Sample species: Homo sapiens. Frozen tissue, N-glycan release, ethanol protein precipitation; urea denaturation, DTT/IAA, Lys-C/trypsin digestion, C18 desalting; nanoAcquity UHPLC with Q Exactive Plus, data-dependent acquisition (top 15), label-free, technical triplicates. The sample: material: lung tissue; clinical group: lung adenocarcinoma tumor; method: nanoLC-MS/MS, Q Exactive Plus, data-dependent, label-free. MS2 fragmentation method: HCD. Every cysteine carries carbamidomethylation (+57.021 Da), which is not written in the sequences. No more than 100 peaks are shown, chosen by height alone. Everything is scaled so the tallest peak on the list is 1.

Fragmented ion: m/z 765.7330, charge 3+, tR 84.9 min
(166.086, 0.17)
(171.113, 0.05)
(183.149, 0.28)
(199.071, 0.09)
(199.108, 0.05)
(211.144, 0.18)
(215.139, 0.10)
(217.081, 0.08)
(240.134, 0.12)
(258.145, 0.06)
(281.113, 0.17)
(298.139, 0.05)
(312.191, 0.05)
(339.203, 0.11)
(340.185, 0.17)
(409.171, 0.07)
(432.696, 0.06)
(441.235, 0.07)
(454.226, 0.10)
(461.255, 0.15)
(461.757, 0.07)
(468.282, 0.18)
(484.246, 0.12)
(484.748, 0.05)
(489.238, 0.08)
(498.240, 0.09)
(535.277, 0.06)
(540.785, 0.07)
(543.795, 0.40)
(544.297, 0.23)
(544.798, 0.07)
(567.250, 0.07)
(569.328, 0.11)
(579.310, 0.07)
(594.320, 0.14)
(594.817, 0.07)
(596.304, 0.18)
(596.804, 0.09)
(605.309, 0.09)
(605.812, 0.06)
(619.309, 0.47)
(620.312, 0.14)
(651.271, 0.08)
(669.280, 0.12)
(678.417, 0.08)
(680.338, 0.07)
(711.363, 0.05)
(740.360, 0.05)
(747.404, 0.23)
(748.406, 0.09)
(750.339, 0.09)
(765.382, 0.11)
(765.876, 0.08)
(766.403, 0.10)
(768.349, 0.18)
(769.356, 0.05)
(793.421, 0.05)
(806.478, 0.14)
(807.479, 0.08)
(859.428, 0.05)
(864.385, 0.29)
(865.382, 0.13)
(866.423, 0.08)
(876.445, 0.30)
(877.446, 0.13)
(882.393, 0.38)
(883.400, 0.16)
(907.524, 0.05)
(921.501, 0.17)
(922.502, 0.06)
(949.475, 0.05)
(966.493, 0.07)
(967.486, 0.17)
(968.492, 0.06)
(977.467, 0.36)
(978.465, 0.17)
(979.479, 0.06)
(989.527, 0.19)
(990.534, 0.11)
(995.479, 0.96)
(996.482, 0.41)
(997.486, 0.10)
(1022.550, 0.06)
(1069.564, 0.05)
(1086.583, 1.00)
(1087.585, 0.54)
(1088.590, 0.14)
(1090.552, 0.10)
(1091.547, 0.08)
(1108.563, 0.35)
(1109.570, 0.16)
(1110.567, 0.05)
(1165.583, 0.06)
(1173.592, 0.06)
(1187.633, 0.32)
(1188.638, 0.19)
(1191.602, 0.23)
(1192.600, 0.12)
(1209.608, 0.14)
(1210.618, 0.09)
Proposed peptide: ESVTDHVNLITPLEKPLQN[Deamidated]F
How sure: 98%
Competing matches: none close
Precursor mass error: -1.0 ppm; Cleavages seen: 14 of 19; Protein match: Serum amyloid P-component (APCS, P02743)
Peak annotations:
  166.086 y1+
  171.113 internal TP-CO
  183.149 internal PL-CO
  199.071 b2-H2O+
  199.108 internal TP
  211.144 internal PL
  215.139 internal IT
  217.081 b2+
  240.134 internal EK-H2O
  258.145 internal EK
  281.113 y2+
  298.139 b3-H2O+
  312.191 internal ITP
  339.203 internal PLQ
  340.185 internal PLE
  409.171 y3+
  432.696 b8-H2O++
  441.235 internal TPLE
  454.226 internal PLQN[Deamidated]
  468.282 internal PLEK
  489.238 b9-H2O++
  498.240 b9++
  535.277 y9-NH3++
  543.795 y9++
  544.297 y9++ isotope
  544.798 y9++ 2nd isotope
  594.320 y10++
  594.817 y10++ isotope
  596.304 b11-H2O++
  596.804 b11-H2O++ isotope
  605.309 b11++
  605.812 b11++ isotope
  619.309 y5+
  620.312 y5+ isotope
  651.271 b6-H2O+
  669.280 b6+
  678.417 internal PLEKPL
  740.360 a7+
  747.404 y6+
  748.406 y6+ isotope
  750.339 b7-H2O+
  768.349 b7+
  769.356 b7+ isotope
  859.428 y7-NH3+
  864.385 b8-H2O+
  865.382 b8-H2O+ isotope
  876.445 y7+
  877.446 y7+ isotope
  882.393 b8+
  883.400 b8+ isotope
  967.486 a9+
  968.492 a9+ isotope
  977.467 b9-H2O+
  978.465 b9-H2O+ isotope
  989.527 y8+
  990.534 y8+ isotope
  995.479 b9+
  996.482 b9+ isotope
  997.486 b9+ 2nd isotope
  1069.564 y9-NH3+
  1086.583 y9+
  1087.585 y9+ isotope
  1088.590 y9+ 2nd isotope
  1090.552 b10-H2O+
  1091.547 b10-H2O+ isotope
  1108.563 b10+
  1109.570 b10+ isotope
  1110.567 b10+ 2nd isotope
  1187.633 y10+
  1188.638 y10+ isotope
  1191.602 b11-H2O+
  1192.600 b11-H2O+ isotope
  1209.608 b11+
  1210.618 b11+ isotope